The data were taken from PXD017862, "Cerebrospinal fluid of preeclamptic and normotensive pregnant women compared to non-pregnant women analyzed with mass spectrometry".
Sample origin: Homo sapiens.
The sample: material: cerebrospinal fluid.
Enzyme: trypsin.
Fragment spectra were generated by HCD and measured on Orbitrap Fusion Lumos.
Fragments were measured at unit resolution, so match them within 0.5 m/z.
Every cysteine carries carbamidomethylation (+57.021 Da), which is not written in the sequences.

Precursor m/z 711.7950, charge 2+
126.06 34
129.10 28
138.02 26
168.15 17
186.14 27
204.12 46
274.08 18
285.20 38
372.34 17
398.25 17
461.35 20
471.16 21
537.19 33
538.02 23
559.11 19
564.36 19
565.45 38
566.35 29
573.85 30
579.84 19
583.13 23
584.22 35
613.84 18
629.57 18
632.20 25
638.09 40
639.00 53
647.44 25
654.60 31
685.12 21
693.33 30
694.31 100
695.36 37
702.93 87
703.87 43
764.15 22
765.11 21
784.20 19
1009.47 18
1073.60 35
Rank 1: EFHSHEFHSHE
ID confidence: near certain
Molecular formula: C63H79N19O20
Calculated mass: 1421.5749 Da
Mass error: +0.4 ppm
Intensity explained: 18%
Bond coverage: 5 of 10
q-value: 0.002
Protein's organism: Homo sapiens
Specificity: one end was not made by the enzyme
Peaks accounted for:
m/z 285.20: y2
m/z 372.34: y3
m/z 573.85: y9(2+)
m/z 647.44: y10(2+)
m/z 702.93: parent-H2O(2+)
m/z 1009.47: y8